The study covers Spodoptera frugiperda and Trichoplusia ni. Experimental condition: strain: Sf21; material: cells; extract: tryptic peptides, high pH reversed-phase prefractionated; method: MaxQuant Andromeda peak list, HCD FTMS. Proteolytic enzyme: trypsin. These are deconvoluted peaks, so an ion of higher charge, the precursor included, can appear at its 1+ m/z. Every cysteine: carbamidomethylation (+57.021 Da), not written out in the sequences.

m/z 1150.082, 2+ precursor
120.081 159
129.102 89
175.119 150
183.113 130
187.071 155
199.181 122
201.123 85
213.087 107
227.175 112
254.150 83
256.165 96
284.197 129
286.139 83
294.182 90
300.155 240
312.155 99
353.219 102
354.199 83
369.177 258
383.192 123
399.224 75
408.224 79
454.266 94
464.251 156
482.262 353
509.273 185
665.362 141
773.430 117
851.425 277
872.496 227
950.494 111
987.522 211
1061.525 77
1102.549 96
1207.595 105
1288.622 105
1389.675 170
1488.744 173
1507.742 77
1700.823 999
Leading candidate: EGIVTVPDVTWDDVGSLNQVR
Assignment confidence: confident
PTMs: none
Molecular formula: C100H159N27O35
Matched intensity: 55%
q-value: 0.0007
Protein match: Nuclear valosin-containing protein-like (LOC118267430, A0A2H1WAY0)
Observed mass: 2298.149 Da
Order taken from the database: E1-G2, T5-V6, P7-D8, G15-V20
Fragment annotation:
120.081 159 ?
129.102 89 ?
175.119 150 y1
183.113 130 VT-H2O internal
187.071 155 b2
199.181 122 ?
201.123 85 VT internal
213.087 107 PD internal
227.175 112 ?
254.150 83 ?
256.165 96 ?
284.197 129 ?
286.139 83 ?
294.182 90 ?
300.155 240 b3
312.155 99 VPD internal
353.219 102 ?
354.199 83 ?
369.177 258 ?
383.192 123 ?
399.224 75 b4
408.224 79 ?
454.266 94 ?
464.251 156 ?
482.262 353 b5-H2O
509.273 185 ?
665.362 141 ?
773.430 117 y7
851.425 277 ?
872.496 227 y8
950.494 111 ?
987.522 211 y9
1061.525 77 ?
1102.549 96 y10
1207.595 105 ?
1288.622 105 y11
1389.675 170 y12
1488.744 173 y13
1507.742 77 ?
1700.823 999 y15